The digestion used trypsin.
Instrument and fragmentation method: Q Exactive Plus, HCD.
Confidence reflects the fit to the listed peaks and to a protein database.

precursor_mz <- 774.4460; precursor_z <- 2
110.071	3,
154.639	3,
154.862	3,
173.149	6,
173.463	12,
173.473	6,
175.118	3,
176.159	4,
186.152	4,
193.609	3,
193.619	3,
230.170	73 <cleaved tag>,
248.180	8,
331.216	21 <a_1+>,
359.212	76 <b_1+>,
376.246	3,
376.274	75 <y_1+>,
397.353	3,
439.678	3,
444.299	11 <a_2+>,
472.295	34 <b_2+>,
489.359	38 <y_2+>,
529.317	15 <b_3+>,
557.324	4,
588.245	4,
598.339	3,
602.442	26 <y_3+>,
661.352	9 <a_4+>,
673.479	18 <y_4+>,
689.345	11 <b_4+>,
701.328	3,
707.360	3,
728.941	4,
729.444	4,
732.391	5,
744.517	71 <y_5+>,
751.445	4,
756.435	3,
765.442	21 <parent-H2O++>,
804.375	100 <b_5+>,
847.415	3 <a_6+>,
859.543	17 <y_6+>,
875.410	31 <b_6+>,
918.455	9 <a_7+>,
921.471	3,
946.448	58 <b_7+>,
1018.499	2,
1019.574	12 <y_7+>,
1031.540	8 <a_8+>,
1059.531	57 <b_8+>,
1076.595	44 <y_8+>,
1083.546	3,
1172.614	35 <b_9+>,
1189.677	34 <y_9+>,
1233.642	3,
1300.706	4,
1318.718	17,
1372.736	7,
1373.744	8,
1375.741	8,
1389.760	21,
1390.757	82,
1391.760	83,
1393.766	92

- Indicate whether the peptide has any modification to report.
  Yes (a TMT 6/10/11-plex tag on the N-terminus, carbamidomethylation on C4 and a TMT 6/10/11-plex tag on K10).

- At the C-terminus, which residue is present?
  K = lysine.

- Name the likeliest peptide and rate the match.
  [TMT6plex]-ELGC[Carbamidomethyl]DAALLK[TMT6plex] (confidence 0.99)

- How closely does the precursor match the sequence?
  The error is -1.3 ppm relative to the theoretical m/z of 774.4470.

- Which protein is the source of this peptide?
  pyridoxal 5'-phosphate synthase (glutamine hydrolyzing) (CTHT_0037170, G0S7V9, Chaetomium thermophilum), residues 202 to 211.